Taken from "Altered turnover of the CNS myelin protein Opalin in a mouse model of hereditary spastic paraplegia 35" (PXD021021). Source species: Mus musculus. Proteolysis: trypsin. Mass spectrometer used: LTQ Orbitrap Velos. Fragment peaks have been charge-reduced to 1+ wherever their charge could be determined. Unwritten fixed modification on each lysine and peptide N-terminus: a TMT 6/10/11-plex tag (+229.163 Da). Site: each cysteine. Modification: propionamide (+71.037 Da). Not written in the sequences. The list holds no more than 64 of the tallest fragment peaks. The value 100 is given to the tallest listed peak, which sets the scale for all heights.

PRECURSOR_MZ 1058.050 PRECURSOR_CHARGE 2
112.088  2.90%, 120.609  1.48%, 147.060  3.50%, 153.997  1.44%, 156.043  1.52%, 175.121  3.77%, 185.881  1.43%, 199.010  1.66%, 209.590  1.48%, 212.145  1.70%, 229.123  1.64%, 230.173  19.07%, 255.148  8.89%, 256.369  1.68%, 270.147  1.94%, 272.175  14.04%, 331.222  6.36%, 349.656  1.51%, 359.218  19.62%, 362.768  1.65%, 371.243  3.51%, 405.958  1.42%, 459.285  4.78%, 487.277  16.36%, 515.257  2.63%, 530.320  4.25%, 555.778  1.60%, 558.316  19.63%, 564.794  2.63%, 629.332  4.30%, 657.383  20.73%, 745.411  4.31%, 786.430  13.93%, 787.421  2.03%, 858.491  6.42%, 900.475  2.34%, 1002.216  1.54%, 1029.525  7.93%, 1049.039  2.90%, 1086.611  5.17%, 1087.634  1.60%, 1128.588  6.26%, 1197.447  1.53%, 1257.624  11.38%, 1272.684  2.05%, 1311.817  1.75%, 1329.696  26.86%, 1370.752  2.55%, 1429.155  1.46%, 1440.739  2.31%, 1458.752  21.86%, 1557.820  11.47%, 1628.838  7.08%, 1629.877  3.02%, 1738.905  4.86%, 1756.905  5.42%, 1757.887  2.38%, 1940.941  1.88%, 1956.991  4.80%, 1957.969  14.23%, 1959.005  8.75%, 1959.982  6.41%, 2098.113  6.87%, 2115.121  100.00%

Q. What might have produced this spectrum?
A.
  EQAVEGGEVELSCLVPR (prob. 99%)

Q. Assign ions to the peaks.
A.
112.09: immonium R-NH3
175.12: y1+
229.12: internal VE
230.17: tag ion
255.15: y2-NH3+
272.18: y2+
331.22: a1+
359.22: b1+
371.24: y3+
459.29: a2+
487.28: b2+
530.32: a3+
558.32: b3+
657.38: b4+
745.41: y6+
786.43: b5+
858.49: y7+
900.48: b7+
1029.53: b8+
1086.61: y9+
1128.59: b9+
1257.62: b10+
1272.68: y11+
1329.70: y12+
1440.74: y13-H2O+
1458.75: y13+
1557.82: y14+
1628.84: y15+
1738.91: y16-H2O+
1756.91: y16+
2115.12: precursor+

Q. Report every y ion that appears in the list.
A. y1, y2, y3, y6, y7, y9, y11, y12, y13, y14, y15 and y16.

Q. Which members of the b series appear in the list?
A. b1, b2, b3, b4, b5, b7, b8, b9 and b10.